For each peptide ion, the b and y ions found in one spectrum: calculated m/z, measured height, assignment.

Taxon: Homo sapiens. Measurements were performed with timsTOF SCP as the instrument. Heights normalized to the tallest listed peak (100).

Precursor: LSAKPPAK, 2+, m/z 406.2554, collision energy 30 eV
315.203 49 y3
412.255 100 y4
497.308 22 b5
540.350 24 y5
611.388 25 y6
665.398 23 b7
698.420 14 y7

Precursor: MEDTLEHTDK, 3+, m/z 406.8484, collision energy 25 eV
262.140 47 y2
363.187 42 y3
371.690 74 y6++
422.214 52 y7++
477.165 62 b4
479.203 63 b8++
479.727 95 y8++
500.246 11 y4
544.249 47 y9++
629.289 80 y5
742.373 100 y6
843.421 20 y7
958.448 62 y8

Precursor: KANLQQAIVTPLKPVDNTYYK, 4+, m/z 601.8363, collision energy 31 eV
310.176 49 y2
342.195 32 b6++
377.714 89 b7++
427.266 55 b4
555.325 55 b5
564.290 60 y9++
669.359 100 y11++
754.421 47 b7
769.417 58 y13++
803.357 50 y6
867.505 39 b8
999.478 41 y8

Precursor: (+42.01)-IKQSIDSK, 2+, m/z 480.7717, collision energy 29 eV
234.145 64 y2
284.197 55 b2
349.172 51 y3
412.255 38 b3
462.256 75 y4
499.287 51 b4
612.372 45 b5
727.398 100 b6
805.441 37 y7
814.430 46 b7

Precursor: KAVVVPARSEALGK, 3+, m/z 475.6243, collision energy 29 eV
388.255 57 y4
398.276 60 b4
464.764 74 y9++
497.345 96 b5
514.298 100 y10++
648.885 70 y13++
831.468 53 y8
928.521 18 y9

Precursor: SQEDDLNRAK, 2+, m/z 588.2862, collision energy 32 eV
345.140 100 b3
374.251 50 y3
488.294 28 y4
601.378 39 y5
716.405 58 y6
831.432 85 y7
960.474 49 y8

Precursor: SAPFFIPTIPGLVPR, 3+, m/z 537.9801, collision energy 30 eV
272.172 55 y2
319.703 100 y6++
371.240 82 y3
376.245 89 y7++
403.198 40 b4
484.324 66 y4
541.346 68 y5
550.266 66 b5
638.398 79 y6
663.350 32 b6
678.906 88 y12++
751.482 50 y7
861.451 40 b8
949.583 28 y9
1062.667 38 y10

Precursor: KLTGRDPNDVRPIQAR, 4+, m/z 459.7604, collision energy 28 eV
292.679 30 y5++
374.215 17 y3
400.255 30 b4
420.264 100 y7++
499.257 23 b9++
534.799 27 y9++
583.325 24 y10++
584.352 29 y5

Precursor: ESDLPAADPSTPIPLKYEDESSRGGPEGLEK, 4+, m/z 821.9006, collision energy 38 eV
332.109 51 b3
445.193 41 b4
446.261 21 y4
558.786 58 y11++
613.283 38 b6
623.307 66 y12++
680.821 59 y13++
684.320 28 b7
786.399 49 y8
799.347 67 b8
947.463 100 y17++
995.989 46 y18++
1101.058 51 y20++
1151.582 67 y21++
1172.047 4 b22++

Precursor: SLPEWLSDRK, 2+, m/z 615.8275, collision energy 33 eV
505.273 75 y4
618.357 54 y5
804.436 89 y6
933.479 29 y7
1030.532 100 y8